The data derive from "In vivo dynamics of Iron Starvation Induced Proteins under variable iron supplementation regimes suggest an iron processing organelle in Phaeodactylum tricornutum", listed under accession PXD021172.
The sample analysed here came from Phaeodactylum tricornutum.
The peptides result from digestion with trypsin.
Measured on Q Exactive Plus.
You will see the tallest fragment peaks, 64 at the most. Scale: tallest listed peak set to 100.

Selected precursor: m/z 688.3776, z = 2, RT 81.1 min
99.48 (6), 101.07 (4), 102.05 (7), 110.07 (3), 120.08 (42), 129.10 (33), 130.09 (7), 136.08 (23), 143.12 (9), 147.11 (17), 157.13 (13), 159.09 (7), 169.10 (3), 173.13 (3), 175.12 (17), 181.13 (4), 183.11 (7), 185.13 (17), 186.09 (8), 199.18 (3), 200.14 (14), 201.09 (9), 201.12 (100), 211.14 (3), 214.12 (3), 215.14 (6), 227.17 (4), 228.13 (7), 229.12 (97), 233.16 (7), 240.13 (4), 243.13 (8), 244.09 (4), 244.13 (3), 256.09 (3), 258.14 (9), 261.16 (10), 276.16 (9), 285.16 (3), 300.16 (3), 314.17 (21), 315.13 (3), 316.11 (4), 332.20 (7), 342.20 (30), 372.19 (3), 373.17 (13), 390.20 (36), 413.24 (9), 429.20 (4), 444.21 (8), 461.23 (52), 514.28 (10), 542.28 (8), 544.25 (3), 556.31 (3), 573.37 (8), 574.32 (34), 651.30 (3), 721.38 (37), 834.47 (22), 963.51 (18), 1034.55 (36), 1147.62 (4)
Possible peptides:
1. DLIAEIFLANEK (0.99)
Mods: none
Molecular formula: C63H102N14O20
Calculated mass: 1374.7395 Da
Cleavages seen: 10 of 11
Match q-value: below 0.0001
Protein's organism: Phaeodactylum tricornutum
Precursor neutral mass: 1374.741 Da
Residues the ladder does not order: D1-L2
Fragment assignments:
99.48 6 unassigned
101.07 4 unassigned
102.05 7 imm(E)
110.07 3 unassigned
120.08 42 imm(F)
129.10 33 y1-H2O
130.09 7 y1-NH3
136.08 23 unassigned
143.12 9 unassigned
147.11 17 y1
157.13 13 internal IA-CO
159.09 7 unassigned
169.10 3 unassigned
173.13 3 unassigned
175.12 17 unassigned
181.13 4 unassigned
183.11 7 unassigned
185.13 17 internal IA
186.09 8 internal AN
199.18 3 internal LI-CO
200.14 14 unassigned
201.09 9 internal AE
201.12 100 a2
211.14 3 unassigned
214.12 3 unassigned
215.14 6 internal EI-CO
227.17 4 internal LI
228.13 7 unassigned
229.12 97 b2
233.16 7 internal IF-CO
240.13 4 unassigned
243.13 8 internal EI
244.09 4 internal NE
244.13 3 unassigned
256.09 3 unassigned
258.14 9 y2-H2O
261.16 10 internal IF
276.16 9 y2
285.16 3 unassigned
300.16 3 unassigned
314.17 21 internal IAE
315.13 3 internal ANE
316.11 4 unassigned
332.20 7 internal FLA
342.20 30 b3
372.19 3 y3-H2O
373.17 13 y3-NH3
390.20 36 y3
413.24 9 b4
429.20 4 unassigned
444.21 8 y4-NH3
461.23 52 y4
514.28 10 unassigned
542.28 8 b5
544.25 3 unassigned
556.31 3 y5-H2O
573.37 8 unassigned
574.32 34 y5
651.30 3 unassigned
721.38 37 y6
834.47 22 y7
963.51 18 y8
1034.55 36 y9
1147.62 4 y10